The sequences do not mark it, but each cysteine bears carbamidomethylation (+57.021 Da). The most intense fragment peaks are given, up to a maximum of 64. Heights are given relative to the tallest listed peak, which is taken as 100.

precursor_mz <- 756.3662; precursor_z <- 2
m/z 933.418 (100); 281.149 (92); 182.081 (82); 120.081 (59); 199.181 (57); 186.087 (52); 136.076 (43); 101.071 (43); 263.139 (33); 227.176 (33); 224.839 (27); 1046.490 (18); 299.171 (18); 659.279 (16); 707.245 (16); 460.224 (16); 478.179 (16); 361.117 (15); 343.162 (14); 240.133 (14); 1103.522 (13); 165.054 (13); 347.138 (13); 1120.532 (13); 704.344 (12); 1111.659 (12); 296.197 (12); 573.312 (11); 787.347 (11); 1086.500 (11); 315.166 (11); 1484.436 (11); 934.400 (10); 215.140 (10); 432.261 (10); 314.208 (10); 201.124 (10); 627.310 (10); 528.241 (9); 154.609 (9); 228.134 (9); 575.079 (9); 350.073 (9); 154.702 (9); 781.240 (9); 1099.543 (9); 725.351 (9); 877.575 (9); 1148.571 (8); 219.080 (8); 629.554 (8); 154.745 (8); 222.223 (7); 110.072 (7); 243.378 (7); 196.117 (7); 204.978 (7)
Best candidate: IISMQMGGDLGQVY [secure]
Molecular formula: C65H106N16O21S2 | Calculated monoisotopic mass: 1510.7160 Da | Mass error: +1.2 ppm | Intensity explained: 64% | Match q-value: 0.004 | Termini: one end was not made by the enzyme | Stretches of unproven order: M4-Q5, G7-D9, L10-G11
Matched peaks: 182.081 y1; 281.149 y2; 227.176 b2; 314.208 b3; 573.312 b5; 704.344 b6; 933.418 b9; 1103.522 b11; 263.139 y2-H2O; 296.197 b3-H2O; 1086.500 b11-NH3; 199.181 a2; 186.087 int GQ; 201.124 int IS; 219.080 int SM; 228.134 int QV; 299.171 int LGQ; 343.162 int GGDL; 347.138 int SMQ; 361.117 int MGGD; 460.224 int ISMQ; 478.179 int SMQM; 101.071 imm Q; 136.076 imm Y

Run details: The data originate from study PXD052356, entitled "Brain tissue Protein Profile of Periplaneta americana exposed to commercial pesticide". Species: Periplaneta americana. Conditions of this sample: material: brain tissue; treatment: commercial pesticide (Laxman Rekha). Digested with trypsin. The mass spectrometer used was Q Exactive, with HCD as the fragmentation method.